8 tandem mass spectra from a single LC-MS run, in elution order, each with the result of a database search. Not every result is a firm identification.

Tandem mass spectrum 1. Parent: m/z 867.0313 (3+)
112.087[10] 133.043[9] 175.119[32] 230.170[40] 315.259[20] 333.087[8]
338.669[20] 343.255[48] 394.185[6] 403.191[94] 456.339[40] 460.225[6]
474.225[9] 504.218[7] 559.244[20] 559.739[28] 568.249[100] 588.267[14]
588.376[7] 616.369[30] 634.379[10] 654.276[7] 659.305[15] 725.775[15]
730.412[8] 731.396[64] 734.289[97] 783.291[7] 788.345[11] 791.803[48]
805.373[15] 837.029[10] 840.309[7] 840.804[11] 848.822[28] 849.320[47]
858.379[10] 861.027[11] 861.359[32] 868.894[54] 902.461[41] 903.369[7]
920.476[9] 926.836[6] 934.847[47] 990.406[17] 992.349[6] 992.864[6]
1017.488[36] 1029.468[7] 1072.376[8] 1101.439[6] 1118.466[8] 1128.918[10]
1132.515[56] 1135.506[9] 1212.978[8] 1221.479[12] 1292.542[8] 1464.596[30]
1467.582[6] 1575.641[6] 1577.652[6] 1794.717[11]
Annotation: 175.119 -> y1 +R; 338.669 -> y5²⁺; 805.373 -> y6 +E; 403.191 -> y6²⁺; 504.218 -> y8²⁺ +SD; 568.249 -> y9²⁺ +Q; 654.276 -> y11²⁺ +GD; 1467.582 -> y12 +C(cam); 734.289 -> y12²⁺; 791.803 -> y13²⁺ +D; 849.320 -> y14²⁺ +N(deam); 1072.376 -> y18²⁺; 1128.918 -> y19²⁺ +L; 343.255 -> b1 +(tmt)-L; 456.339 -> b2 +L; 616.369 -> b3 +C(cam); 730.412 -> b4 +N; 902.461 -> b6 +GD; 1017.488 -> b7 +N(deam); 1132.515 -> b8 +D; 1292.542 -> b9 +C(cam); 1464.596 -> b11 +GD; 1794.717 -> b14 +QSD; 1212.978 -> b19²⁺; 474.225 -> y3-NH3; 588.267 -> y4-NH3; 659.305 -> y5-NH3; 788.345 -> y6-NH3; 394.185 -> y6-H2O²⁺; 903.369 -> y7-NH3; 990.406 -> y8-NH3; 1118.466 -> y9-NH3; 559.244 -> y9-H2O²⁺; 559.739 -> y9-NH3²⁺; 725.775 -> y12-NH3²⁺; 783.291 -> y13-NH3²⁺; 840.309 -> y14-H2O²⁺; 840.804 -> y14-NH3²⁺; 926.836 -> y16-NH3²⁺; 315.259 -> a1; 588.376 -> a3; 861.027 -> parent-H2O³⁺; 861.359 -> parent-NH3³⁺; 333.087 -> internal-DC(cam)G; 112.087 -> Imm-R-NH3; 133.043 -> Imm-C(cam); 230.170 -> cleaved tag
Candidate: (tmt)-LLC(cam)NGDN(deam)DC(cam)GDQSDEANC(cam)RR (likely) / (tmt)-LLC(cam)N(deam)GDNDC(cam)GDQSDEANC(cam)RR (long shot)
The peaks do not settle the modification site.

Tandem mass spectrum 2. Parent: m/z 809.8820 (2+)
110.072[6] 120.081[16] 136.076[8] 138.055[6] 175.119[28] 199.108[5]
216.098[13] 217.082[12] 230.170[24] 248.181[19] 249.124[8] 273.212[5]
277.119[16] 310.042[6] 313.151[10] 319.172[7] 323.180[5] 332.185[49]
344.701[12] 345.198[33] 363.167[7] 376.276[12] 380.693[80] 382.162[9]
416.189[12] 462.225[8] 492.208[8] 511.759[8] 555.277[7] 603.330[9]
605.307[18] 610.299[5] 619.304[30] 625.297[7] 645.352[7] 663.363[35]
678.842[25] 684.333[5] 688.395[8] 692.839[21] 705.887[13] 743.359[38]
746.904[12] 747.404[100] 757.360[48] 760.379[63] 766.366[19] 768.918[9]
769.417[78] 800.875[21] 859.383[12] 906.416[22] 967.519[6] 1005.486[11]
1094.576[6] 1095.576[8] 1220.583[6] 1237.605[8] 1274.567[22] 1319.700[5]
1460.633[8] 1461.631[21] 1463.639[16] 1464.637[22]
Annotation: 382.162 -> y3 +FES; 859.383 -> y7; 1274.567 -> y11; 345.198 -> b1 +(tmt)-D; 645.352 -> b4 +SGR; 760.379 -> b5 +D; 462.225 -> b6²⁺ +Y; 511.759 -> b7²⁺ +V; 555.277 -> b8²⁺ +S; 1237.605 -> b9 +Q; 619.304 -> b9²⁺; 692.839 -> b10²⁺ +F; 757.360 -> b11²⁺ +E; 217.082 -> y2-H2O; 492.208 -> y4-H2O; 743.359 -> b5-NH3; 906.416 -> b6-NH3; 1005.486 -> b7-NH3; 1220.583 -> b9-NH3; 610.299 -> b9-H2O²⁺; 800.875 -> parent-H2O²⁺; 363.167 -> internal-SQF; 416.189 -> internal-SGRD; 120.081 -> Imm-F; 136.076 -> Imm-Y; 230.170 -> cleaved tag
Candidate: (tmt)-DSGRDYVSQFES (near certain)

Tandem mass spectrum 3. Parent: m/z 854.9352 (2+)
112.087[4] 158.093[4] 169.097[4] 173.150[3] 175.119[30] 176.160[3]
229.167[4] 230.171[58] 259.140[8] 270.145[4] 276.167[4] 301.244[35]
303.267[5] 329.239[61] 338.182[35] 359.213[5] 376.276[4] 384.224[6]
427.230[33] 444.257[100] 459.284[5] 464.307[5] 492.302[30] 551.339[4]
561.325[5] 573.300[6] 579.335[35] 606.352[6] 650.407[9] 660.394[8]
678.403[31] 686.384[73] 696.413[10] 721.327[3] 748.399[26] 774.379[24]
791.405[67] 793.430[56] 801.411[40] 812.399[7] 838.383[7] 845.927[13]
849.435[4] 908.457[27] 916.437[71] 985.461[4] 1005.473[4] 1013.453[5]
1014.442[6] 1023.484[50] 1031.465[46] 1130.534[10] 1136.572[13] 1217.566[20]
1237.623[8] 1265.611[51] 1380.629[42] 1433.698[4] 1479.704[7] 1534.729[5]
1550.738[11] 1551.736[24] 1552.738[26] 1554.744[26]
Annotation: 175.119 -> y1 +R; 276.167 -> y2 +T; 444.257 -> y4 +PA; 573.300 -> y5 +E; 686.384 -> y6 +L; 801.411 -> y7 +D; 916.437 -> y8 +D; 1031.465 -> y9 +N(deam); 1130.534 -> y10 +V; 1217.566 -> y11 +S; 1380.629 -> y12 +Y; 329.239 -> b1 +(tmt)-V; 492.302 -> b2 +Y; 579.335 -> b3 +S; 678.403 -> b4 +V; 793.430 -> b5 +N(deam); 908.457 -> b6 +D; 1023.484 -> b7 +D; 1136.572 -> b8 +L; 1265.611 -> b9 +E; 1433.698 -> b11 +PA; 158.093 -> y1-NH3; 259.140 -> y2-NH3; 427.230 -> y4-NH3; 1013.453 -> y9-H2O; 1014.442 -> y9-NH3; 561.325 -> b3-H2O; 660.394 -> b4-H2O; 1005.473 -> b7-H2O; 301.244 -> a1; 464.307 -> a2; 551.339 -> a3; 650.407 -> a4; 1237.623 -> a9; 845.927 -> parent-H2O²⁺; 169.097 -> internal-PA; 270.145 -> internal-PAT; 112.087 -> Imm-R-NH3; 230.171 -> cleaved tag
Candidate: (tmt)-VYSVN(deam)DDLEPATR (near certain)

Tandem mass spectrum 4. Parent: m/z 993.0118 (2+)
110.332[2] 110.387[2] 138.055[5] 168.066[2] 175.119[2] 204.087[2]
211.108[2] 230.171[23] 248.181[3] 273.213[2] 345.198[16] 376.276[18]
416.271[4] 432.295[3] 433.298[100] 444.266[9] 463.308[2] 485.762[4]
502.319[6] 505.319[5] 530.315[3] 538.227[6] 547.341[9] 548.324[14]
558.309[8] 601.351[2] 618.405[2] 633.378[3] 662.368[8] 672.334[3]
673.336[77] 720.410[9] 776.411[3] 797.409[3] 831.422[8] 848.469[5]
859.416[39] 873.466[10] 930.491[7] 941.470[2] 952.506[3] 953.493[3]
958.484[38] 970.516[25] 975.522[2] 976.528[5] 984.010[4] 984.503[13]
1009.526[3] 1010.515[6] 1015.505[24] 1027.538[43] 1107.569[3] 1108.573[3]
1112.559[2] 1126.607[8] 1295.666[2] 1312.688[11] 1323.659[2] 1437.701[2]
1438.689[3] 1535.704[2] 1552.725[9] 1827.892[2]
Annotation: 376.276 -> y1 +K(tmt); 433.298 -> y2 +G; 548.324 -> y3 +N(deam); 662.368 -> y4 +N; 776.411 -> y5 +N; 873.466 -> y6 +P; 970.516 -> y7 +P; 485.762 -> y7²⁺; 1027.538 -> y8 +G; 1126.607 -> y9 +V; 1312.688 -> y10 +W; 345.198 -> b1 +(tmt)-D; 444.266 -> b2 +V; 558.309 -> b3 +N; 673.336 -> b4 +D; 859.416 -> b5 +W; 958.484 -> b6 +V; 1015.505 -> b7 +G; 1112.559 -> b8 +P; 1323.659 -> b10 +PN; 1437.701 -> b11 +N; 1552.725 -> b12 +N(deam); 953.493 -> y7-NH3; 1010.515 -> y8-NH3; 1295.666 -> y10-NH3; 1535.704 -> b12-NH3; 416.271 -> a2; 530.315 -> a3; 831.422 -> a5; 930.491 -> a6; 984.010 -> parent-H2O²⁺; 984.503 -> parent-NH3²⁺; 538.227 -> internal-PPNNN(deam); 230.171 -> cleaved tag
Candidate: (tmt)-DVNDWVGPPNNN(deam)GK(tmt) (near certain)

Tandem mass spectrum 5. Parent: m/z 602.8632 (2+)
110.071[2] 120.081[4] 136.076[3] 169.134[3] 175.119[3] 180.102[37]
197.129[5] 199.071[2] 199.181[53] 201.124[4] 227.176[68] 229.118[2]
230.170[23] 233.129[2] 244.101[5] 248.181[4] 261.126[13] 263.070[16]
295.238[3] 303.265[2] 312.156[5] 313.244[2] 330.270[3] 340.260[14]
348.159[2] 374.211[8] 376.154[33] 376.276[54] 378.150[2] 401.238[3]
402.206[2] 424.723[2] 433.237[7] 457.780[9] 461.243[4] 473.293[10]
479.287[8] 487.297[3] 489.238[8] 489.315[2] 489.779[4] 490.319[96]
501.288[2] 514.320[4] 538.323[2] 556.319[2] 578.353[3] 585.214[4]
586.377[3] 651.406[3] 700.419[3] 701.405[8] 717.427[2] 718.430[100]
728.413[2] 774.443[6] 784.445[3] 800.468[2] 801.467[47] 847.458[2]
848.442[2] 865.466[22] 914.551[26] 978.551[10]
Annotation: 376.276 -> y1 +K(tmt); 490.319 -> y2 +N; 718.430 -> y4 +DL; 865.466 -> y5 +M(ox); 433.237 -> y5²⁺; 978.551 -> y6 +L; 489.779 -> y6²⁺; 227.176 -> b2 +IL; 340.260 -> b3 +L; 487.297 -> b4 +M(ox); 473.293 -> y2-NH3; 586.377 -> y3-NH3; 700.419 -> y4-H2O; 701.405 -> y4-NH3; 801.467 -> y5-CH4SO; 847.458 -> y5-H2O; 848.442 -> y5-NH3; 401.238 -> y5-CH4SO²⁺; 424.723 -> y5-NH3²⁺; 914.551 -> y6-CH4SO; 457.780 -> y6-CH4SO²⁺; 538.323 -> b5-CH4SO; 651.406 -> b6-CH4SO; 199.181 -> a2; 201.124 -> internal-DL-CO; 229.118 -> internal-DL; 261.126 -> internal-LM(ox); 263.070 -> internal-M(ox)D; 374.211 -> internal-LLM(ox); 376.154 -> internal-LM(ox)D; 489.238 -> internal-LLM(ox)D; 230.170 -> cleaved tag
Candidate: ILLM(ox)DLNK(tmt) (near certain)

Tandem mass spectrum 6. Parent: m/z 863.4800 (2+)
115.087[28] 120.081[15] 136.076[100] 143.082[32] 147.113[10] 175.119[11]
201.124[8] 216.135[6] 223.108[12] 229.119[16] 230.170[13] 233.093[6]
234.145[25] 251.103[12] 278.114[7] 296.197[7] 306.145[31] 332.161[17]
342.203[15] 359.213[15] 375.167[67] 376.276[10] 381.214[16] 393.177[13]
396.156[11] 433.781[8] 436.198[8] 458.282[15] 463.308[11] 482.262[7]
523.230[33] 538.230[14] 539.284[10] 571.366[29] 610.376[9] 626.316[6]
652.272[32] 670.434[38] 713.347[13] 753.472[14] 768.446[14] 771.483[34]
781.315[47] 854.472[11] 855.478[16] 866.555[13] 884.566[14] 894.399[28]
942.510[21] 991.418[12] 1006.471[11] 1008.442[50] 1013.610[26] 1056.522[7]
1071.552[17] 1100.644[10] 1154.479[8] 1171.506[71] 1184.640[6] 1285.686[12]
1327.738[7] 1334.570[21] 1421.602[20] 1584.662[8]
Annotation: 376.276 -> y1 +K(tmt); 463.308 -> y2 +S; 610.376 -> y3 +F; 768.446 -> y5 +GT; 855.478 -> y6 +S; 942.510 -> y7 +S; 1071.552 -> y8 +E; 1184.640 -> y9 +I; 1285.686 -> y10 +T; 229.119 -> b2 +EV; 342.203 -> b3 +L; 201.124 -> a2; 854.472 -> parent-H2O²⁺; 120.081 -> Imm-F; 230.170 -> cleaved tag
Candidate: EVLVTIESSGTFSK(tmt) (very likely)

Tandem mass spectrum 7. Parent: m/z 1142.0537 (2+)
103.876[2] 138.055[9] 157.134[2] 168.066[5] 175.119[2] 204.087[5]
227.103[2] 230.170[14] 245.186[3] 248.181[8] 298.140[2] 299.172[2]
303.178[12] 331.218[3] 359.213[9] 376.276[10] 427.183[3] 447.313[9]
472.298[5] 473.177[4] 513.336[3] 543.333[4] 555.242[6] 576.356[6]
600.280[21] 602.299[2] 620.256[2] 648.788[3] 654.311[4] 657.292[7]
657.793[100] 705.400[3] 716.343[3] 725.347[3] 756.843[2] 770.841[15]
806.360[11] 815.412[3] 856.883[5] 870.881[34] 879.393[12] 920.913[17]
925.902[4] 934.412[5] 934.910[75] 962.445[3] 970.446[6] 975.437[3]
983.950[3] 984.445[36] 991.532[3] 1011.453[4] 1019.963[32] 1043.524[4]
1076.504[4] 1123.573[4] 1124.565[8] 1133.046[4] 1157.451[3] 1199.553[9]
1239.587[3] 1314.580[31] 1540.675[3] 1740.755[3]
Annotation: 175.119 -> y1 +R; 303.178 -> y2 +Q; 1239.587 -> y10; 962.445 -> y16²⁺; 359.213 -> b1 +(tmt)-E; 602.299 -> b3 +NE; 716.343 -> b4 +N; 815.412 -> b5 +V; 1043.524 -> b7 +IN(deam); 725.347 -> y12-H2O²⁺; 331.218 -> a1; 1133.046 -> parent-NH3²⁺; 230.170 -> cleaved tag
Candidate: (tmt)-ENENVIN(deam)EYSSILEDQR with an M+1 precursor (long shot)

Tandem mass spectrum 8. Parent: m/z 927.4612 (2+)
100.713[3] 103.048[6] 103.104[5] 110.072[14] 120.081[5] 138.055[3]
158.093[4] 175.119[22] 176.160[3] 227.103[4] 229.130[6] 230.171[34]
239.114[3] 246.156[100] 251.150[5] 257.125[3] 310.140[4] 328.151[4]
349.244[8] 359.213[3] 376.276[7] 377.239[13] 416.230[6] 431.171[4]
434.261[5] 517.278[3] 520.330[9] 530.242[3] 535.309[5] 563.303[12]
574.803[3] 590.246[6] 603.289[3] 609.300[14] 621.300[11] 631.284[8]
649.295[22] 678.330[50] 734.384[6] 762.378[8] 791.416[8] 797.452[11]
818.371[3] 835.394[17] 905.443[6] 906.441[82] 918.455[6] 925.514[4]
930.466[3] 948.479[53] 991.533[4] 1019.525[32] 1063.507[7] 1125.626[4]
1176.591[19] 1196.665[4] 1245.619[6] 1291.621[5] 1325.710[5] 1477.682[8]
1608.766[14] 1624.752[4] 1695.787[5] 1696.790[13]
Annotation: 175.119 -> y1 +R; 246.156 -> y2 +A; 609.300 -> y5 +TFD; 835.394 -> y7 +PE; 948.479 -> y8 +L; 1063.507 -> y9 +D; 1176.591 -> y10 +I; 1291.621 -> y11 +D; 1477.682 -> y13 +GE; 377.239 -> b1 +(tmt)-F; 434.261 -> b2 +G; 563.303 -> b3 +E; 678.330 -> b4 +D; 791.416 -> b5 +I; 906.441 -> b6 +D; 1019.525 -> b7 +L; 1245.619 -> b9 +PE; 1608.766 -> b12 +TFD; 158.093 -> y1-NH3; 229.130 -> y2-NH3; 818.371 -> y7-NH3; 930.466 -> y8-H2O; 349.244 -> a1; 535.309 -> a3; 991.533 -> a7; 918.455 -> parent-H2O²⁺; 227.103 -> internal-PE; 310.140 -> internal-PET-H2O; 328.151 -> internal-PET; 590.246 -> internal-PETFD; 120.081 -> Imm-F; 230.171 -> cleaved tag
Candidate: (tmt)-FGEDIDLPETFDAR (near certain)

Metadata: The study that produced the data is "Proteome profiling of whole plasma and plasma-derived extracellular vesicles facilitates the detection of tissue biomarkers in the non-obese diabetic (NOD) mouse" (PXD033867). The analysed material came from Mus musculus. Plasma from pre-diabetic NOD mice (a type 1 diabetes model) was profiled as whole depleted plasma and as plasma-derived extracellular vesicle fractions. The aim was to test whether parallel analysis increases proteome depth and helps find tissue-enriched proteins. Sample conditions: strain: NOD; fraction: HiRIEF fraction 02. The sample was digested using trypsin. Spectra from Q Exactive HF, fragmentation method HCD.